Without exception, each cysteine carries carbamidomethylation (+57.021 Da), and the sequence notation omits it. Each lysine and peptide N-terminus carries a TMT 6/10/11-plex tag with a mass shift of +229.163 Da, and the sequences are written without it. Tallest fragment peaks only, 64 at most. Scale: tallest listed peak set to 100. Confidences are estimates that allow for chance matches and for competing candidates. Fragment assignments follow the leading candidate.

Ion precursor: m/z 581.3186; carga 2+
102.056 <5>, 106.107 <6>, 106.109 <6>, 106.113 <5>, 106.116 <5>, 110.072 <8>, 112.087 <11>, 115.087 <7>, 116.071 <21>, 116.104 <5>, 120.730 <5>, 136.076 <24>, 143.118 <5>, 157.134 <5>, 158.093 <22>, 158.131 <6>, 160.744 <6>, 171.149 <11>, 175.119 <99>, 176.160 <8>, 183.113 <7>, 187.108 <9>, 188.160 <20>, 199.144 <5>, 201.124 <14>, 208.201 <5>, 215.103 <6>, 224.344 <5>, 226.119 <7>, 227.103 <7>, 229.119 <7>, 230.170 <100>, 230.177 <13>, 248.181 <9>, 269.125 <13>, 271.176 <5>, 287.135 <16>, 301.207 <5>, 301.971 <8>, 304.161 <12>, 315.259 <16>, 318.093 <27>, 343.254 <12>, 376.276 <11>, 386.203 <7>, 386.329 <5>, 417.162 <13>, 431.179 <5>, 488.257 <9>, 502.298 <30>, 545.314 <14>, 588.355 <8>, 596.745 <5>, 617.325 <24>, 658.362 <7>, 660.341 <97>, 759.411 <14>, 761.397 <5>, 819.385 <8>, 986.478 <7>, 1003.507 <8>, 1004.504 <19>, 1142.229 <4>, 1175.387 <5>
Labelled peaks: 230.170 = tag ion | 175.119 = y1+ | 660.341 = b4+ | 502.298 = y4+ | 318.093 = int. SDD | 617.325 = y5+ | 158.093 = y1-NH3+ | 287.135 = y2-NH3+ | 315.259 = a1+ | 201.124 = int. VE-CO | 545.314 = b3+ | 759.411 = b5+ | 417.162 = int. SDDV | 343.254 = b1+ | 304.161 = y2+ | 171.149 = int. VV-CO | 112.087 = R-NH3 immonium | 187.108 = int. DV-CO | 819.385 = y7+ | 386.203 = y3-NH3+ | 229.119 = int. VE | 215.103 = int. DV | 199.144 = int. VV | 102.056 = E immonium
First choice: ISDDVVER 99%
Modified residues: only the fixed ones; Formula: C46[13C]4H85N12[15N]O18; Calculated mass: 1160.6240 Da; Precursor mass error: -1.2 ppm; Explained intensity: 64%; Cleavages seen: 6 of 7; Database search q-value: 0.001; Observed mass: 1160.623 Da; Cleavage: one end was not made by the enzyme

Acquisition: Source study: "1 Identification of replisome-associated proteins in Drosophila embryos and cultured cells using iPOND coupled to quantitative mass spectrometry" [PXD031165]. Sample origin: Drosophila melanogaster. The sample: material: whole embryos; time: 3-5 h after egg laying (post-MZT); extract: iPOND streptavidin pull-down of EdU-labelled nascent chromatin; multiplexed conditions: EdU pulse and thymidine chase replicates. Proteolytic enzyme: trypsin. The peptide ions were fragmented by HCD.